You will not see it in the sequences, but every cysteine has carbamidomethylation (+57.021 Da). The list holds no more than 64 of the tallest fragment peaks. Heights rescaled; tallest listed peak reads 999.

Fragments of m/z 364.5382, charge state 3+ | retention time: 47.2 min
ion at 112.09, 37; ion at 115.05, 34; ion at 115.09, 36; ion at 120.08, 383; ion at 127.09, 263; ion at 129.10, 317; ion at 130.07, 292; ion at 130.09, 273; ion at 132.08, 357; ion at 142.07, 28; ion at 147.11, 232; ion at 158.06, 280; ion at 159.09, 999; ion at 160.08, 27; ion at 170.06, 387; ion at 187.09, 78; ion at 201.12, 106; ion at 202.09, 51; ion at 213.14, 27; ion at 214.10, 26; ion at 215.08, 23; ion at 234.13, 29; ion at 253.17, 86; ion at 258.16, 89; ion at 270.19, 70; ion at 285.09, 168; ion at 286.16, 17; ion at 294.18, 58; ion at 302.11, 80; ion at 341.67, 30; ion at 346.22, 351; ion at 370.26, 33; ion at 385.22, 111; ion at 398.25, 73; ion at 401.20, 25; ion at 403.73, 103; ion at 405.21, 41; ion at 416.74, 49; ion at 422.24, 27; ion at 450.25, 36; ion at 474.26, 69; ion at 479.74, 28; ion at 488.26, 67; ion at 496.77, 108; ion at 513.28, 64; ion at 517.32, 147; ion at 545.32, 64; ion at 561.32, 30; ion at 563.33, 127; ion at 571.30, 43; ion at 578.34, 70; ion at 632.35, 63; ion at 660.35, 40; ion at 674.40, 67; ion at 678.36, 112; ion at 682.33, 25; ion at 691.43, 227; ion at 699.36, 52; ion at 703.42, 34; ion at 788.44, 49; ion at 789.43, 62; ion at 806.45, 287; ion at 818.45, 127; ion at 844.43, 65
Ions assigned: 147.11 = y1 +K, 294.18 = y2 +F, 422.24 = y3 +Q, 578.34 = y4 +R, 691.43 = y5 +L, 346.22 = y5²⁺, 806.45 = y6 +D, 403.73 = y6²⁺, 496.77 = y7²⁺ +W, 286.16 = b2 +VW, 129.10 = y1-H2O, 130.09 = y1-NH3, 405.21 = y3-NH3, 561.32 = y4-NH3, 674.40 = y5-NH3, 788.44 = y6-H2O, 789.43 = y6-NH3, 488.26 = y7-NH3²⁺, 258.16 = a2, 270.19 = internal LR, 302.11 = internal WD, 385.22 = internal DLR, 398.25 = internal LRQ, 513.28 = internal DLRQ, 545.32 = internal LRQF, 571.30 = internal WDLR, 112.09 = immonium R-NH3, 120.08 = immonium F, 159.09 = immonium W
Leading candidate: VWDLRQFK
Confidence: 99%
Calculated monoisotopic mass: 1090.5924 Da
Error: +0.4 ppm
From protein: Glutamate-rich WD repeat-containing protein 1 (Grwd1, Q810D6)
Location: 334-341
Protein's organism: Mus musculus

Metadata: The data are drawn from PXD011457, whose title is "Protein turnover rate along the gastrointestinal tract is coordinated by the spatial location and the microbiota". Biological source: Mus musculus. The sample: fraction: SAX fraction pH 3. The peptides come from proteins digested with trypsin. The fragmentation method was HCD.